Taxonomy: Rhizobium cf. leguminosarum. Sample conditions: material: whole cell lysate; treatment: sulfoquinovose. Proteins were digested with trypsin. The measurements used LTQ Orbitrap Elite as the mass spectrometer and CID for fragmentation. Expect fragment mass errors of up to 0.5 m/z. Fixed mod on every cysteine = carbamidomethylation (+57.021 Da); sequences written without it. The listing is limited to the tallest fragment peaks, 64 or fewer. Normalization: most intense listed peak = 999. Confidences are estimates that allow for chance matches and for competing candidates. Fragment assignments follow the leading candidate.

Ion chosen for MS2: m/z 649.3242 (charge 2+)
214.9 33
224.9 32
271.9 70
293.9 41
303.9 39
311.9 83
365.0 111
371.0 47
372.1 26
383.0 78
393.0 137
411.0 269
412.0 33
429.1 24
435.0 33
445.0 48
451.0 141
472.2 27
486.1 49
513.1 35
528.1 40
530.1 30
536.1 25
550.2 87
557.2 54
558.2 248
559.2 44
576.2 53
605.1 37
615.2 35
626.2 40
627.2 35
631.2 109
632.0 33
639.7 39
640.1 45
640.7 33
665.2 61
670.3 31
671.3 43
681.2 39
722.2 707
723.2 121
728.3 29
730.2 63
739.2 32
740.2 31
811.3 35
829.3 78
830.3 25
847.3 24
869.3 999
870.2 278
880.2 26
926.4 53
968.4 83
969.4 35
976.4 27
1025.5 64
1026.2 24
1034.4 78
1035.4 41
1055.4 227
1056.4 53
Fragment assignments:
b2-18	224.9
b3-18	311.9
b4-18	411.0
b4-18 isotope	412.0
b4	429.1
y3	451.0
y9^2	528.1
y4	550.2
b5-18	558.2
b5-18 isotope	559.2
b5	576.2
b6-18	615.2
y5	665.2
y6	722.2
y6 isotope	723.2
b7-18	730.2
b8-18	829.3
b8-18 isotope	830.3
b8	847.3
y7	869.3
y7 isotope	870.2
y8	968.4
y8 isotope	969.4
b9-18	976.4
y9	1055.4
y9 isotope	1056.4
Assignment: ELSVFGDVFER
Probability: 99%
Other possibilities: n/a
Elemental formula: C59H88N14O19
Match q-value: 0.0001
Order not fixed by the main ion series: E1-L2, F9-R11